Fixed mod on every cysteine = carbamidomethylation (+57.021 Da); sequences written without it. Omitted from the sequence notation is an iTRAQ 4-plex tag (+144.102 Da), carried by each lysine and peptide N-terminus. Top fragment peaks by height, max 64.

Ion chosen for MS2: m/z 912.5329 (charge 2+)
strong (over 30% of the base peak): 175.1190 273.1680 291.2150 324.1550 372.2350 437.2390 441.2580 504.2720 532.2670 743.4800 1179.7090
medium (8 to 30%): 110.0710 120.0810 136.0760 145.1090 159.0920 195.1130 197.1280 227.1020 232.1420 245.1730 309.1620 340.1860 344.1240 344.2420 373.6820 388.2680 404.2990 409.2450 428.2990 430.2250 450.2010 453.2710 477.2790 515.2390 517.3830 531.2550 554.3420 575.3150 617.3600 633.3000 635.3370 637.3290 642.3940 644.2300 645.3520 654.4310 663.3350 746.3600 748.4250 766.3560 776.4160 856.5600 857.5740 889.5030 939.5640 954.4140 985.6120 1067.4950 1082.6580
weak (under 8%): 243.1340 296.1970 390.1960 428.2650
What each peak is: 291.2150 = y1+ +K; 404.2990 = y2+ +L; 517.3830 = y3+ +L; 743.4800 = y5+ +PE; 856.5600 = y6+ +L; 985.6120 = y7+ +E; 1082.6580 = y8+ +P; 1179.7090 = y9+ +P; 273.1680 = b1+ +Q; 372.2350 = b2+ +V; 532.2670 = b3+ +C; 645.3520 = b4+ +I; 515.2390 = b3-NH3+; 245.1730 = a1+; 344.2420 = a2+; 504.2720 = a3+; 617.3600 = a4+; 195.1130 = int. PP; 227.1020 = int. PE; 243.1340 = int. EL; 324.1550 = int. PPE; 340.1860 = int. PEL; 437.2390 = int. IPPE; 453.2710 = int. LPEL; 663.3350 = int. PPELPE; 145.1090 = tag ion
Likeliest peptide: QVCIPPELPELLK (prob. 0.99)
Monoisotopic mass: 1823.0470 Da; Error: +2.3 ppm; Backbone bonds with an ion: 11 of 12; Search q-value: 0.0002; Species: Mus musculus; Observed mass: 1823.051 Da; Order taken from the database: P9-E10

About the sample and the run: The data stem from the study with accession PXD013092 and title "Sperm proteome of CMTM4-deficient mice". The sample was taken from Mus musculus. Protease for the digest: trypsin. The instrument used was Q Exactive.